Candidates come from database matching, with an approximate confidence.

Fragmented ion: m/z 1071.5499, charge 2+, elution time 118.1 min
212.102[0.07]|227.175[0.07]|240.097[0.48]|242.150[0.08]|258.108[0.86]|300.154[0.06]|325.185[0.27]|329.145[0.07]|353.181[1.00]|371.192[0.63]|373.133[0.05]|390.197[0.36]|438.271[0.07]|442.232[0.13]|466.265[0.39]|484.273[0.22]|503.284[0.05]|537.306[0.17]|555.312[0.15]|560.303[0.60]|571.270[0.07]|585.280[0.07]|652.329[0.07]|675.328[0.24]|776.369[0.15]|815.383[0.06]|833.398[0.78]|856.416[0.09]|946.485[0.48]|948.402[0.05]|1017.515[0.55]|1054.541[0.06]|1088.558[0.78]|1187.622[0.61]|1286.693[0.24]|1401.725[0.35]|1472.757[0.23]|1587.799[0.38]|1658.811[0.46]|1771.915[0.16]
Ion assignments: int(LL) at 227.175 | b2-H2O at 240.097 | int(QL) at 242.150 | b2 at 258.108 | int(LAD) at 300.154 | b3-H2O at 353.181 | b3 at 371.192 | int(ADAD) at 373.133 | y3 at 390.197 | b4-H2O at 466.265 | b4 at 484.273 | y4 at 503.284 | b5-H2O at 537.306 | b5 at 555.312 | y5 at 560.303 | b6-H2O at 652.329 | y6 at 675.328 | y7 at 776.369 | y8-H2O at 815.383 | y8 at 833.398 | y9 at 946.485 | y10 at 1017.515 | b10 at 1054.541 | y11 at 1088.558 | y12 at 1187.622 | y13 at 1286.693 | y14 at 1401.725 | y15 at 1472.757 | y16 at 1587.799 | y17 at 1658.811 | y18 at 1771.915
What it could be:
* EQLLADADVVAALGTDGINEK (0.99)
Modifications: none | Share of listed intensity explained: 92% | Backbone bonds with an ion: 17 of 20 | Species: Ruegeria pomeroyi | Neutral mass: 2141.085 Da

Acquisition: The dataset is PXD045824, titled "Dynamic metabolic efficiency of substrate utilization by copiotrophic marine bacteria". The study covers Alteromonas macleodii and Ruegeria pomeroyi DSS-3. The sample: strain: DSS-3; material: cells; medium: acetate. Peptides were produced with trypsin as the protease. Spectrometer: Orbitrap Fusion.